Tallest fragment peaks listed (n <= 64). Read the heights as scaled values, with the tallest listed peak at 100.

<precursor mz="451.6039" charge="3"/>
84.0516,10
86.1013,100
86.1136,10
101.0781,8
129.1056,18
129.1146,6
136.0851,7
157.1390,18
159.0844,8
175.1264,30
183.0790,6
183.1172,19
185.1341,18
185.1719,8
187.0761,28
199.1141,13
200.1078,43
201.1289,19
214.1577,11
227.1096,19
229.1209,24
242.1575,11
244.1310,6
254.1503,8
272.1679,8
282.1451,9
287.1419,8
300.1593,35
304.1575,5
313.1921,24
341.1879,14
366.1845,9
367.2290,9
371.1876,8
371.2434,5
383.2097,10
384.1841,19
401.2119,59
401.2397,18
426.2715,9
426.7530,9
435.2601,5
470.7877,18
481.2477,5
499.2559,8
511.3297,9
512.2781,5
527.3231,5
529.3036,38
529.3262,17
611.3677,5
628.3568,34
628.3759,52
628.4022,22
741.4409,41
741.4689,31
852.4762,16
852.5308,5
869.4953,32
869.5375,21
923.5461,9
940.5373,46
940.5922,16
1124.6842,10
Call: LDALAQIVKPER (0.99)
Modified residues: none
Formula: C60H105N17O18
Mass error: +5.6 ppm
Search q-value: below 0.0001
Measured neutral mass: 1351.790 Da
What each peak is:
immonium R	129.1146
a2	201.1289
b2	229.1209
a3	272.1679
b3-H2O	282.1451
y2-NH3	287.1419
b3	300.1593
y2	304.1575
internal-LAQ	313.1921
internal-DALA	371.1876
y6^2	371.2434
y3-H2O	383.2097
y3-NH3	384.1841
y3	401.2119
y7-H2O^2	426.2715
y7-NH3^2	426.7530
y7^2	435.2601
y8^2	470.7877
y4-NH3	512.2781
y9^2	527.3231
y4	529.3036
y5-NH3	611.3677
y5	628.3759
y6	741.4689
y7-NH3	852.4762
y7	869.5375
y8-NH3	923.5461
y8	940.5373
y10	1124.6842

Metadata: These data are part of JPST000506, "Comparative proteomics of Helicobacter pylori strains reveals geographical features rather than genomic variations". Conditions of this sample: organism: Helicobacter pylori. The peptides result from digestion with trypsin.